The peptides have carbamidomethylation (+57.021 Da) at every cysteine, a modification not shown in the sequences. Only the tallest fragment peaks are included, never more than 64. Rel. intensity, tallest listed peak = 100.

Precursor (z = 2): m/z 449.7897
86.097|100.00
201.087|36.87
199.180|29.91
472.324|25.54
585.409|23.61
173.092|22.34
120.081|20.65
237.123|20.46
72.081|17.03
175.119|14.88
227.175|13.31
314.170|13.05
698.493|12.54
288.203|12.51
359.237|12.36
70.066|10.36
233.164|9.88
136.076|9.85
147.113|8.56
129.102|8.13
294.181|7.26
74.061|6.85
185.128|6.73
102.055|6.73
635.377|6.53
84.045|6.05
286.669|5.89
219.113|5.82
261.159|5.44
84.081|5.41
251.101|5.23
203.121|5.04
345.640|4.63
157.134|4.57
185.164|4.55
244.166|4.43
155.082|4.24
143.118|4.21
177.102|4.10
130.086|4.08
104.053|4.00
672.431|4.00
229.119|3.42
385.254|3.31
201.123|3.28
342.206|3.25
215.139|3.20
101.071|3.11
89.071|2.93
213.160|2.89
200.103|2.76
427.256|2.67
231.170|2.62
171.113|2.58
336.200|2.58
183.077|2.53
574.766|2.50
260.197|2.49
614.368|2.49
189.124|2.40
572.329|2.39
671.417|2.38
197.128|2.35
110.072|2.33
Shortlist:
* AEILIALR	99%
Formula: C41H75N11O11 | Precursor error: +0.1 ppm | Backbone bonds with an ion: 6 of 7 | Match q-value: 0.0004 | Precursor neutral mass: 897.565 Da | Stretches of unproven order: A1-E2
Peak annotations:
- immonium E-H2O, 84.045
- immonium L/I, 86.097
- immonium E, 102.055
- int IA-CO, 157.134
- a2, 173.092
- y1, 175.119
- b2-H2O, 183.077
- int IA, 185.128
- int IL-CO, 199.180
- b2, 201.087
- int IL, 227.175
- y2, 288.203
- b3, 314.170
- y3, 359.237
- b4, 427.256
- y4, 472.324
- y5, 585.409
- y6, 698.493

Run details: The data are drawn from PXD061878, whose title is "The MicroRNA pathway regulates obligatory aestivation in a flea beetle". The sample originates from Psylliodes chrysocephalus. Experimental condition: material: whole body, adult females (pool of 4). The digestion used trypsin. Instrument: Q Exactive, HCD.